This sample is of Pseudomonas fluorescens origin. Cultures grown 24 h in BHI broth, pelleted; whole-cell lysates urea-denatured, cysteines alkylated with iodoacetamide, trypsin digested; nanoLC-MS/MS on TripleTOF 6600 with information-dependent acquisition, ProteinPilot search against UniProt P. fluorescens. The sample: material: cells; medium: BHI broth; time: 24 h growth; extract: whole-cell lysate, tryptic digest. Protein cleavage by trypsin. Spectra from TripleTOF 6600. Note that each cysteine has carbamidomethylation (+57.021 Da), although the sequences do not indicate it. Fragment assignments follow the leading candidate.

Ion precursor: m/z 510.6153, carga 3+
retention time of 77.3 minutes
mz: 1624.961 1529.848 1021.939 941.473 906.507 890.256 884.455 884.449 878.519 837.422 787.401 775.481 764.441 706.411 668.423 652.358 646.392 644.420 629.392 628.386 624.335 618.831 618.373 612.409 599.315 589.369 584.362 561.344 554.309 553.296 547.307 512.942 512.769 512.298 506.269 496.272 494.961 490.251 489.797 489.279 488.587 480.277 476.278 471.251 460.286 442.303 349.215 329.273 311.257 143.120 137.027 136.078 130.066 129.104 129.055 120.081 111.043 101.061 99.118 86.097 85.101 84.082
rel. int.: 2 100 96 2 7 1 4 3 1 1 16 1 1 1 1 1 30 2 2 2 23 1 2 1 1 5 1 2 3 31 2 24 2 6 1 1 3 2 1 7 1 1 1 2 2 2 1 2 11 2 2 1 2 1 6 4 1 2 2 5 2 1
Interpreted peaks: 84.082 is K-NH3 immonium | 86.097 is L/I immonium | 120.081 is F immonium | 136.078 is Y immonium | 349.215 is y3+ | 442.303 is b4+ | 480.277 is b9-H2O++ | 489.279 is b9++ | 496.272 is y4+ | 553.296 is y5+ | 589.369 is b5+ | 624.335 is y6+ | 628.386 is b6-H2O+ | 646.392 is b6+ | 787.401 is y7+ | 878.519 is a8+ | 884.449 is y8+ | 906.507 is b8+ | 941.473 is y9+
Suggested sequence: KSLLFGPYAGFTTK
Probability correct: 0.99
Monoisotopic mass: 1528.8290 Da; Share of listed intensity explained: 33%; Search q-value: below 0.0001; Neutral mass: 1528.824 Da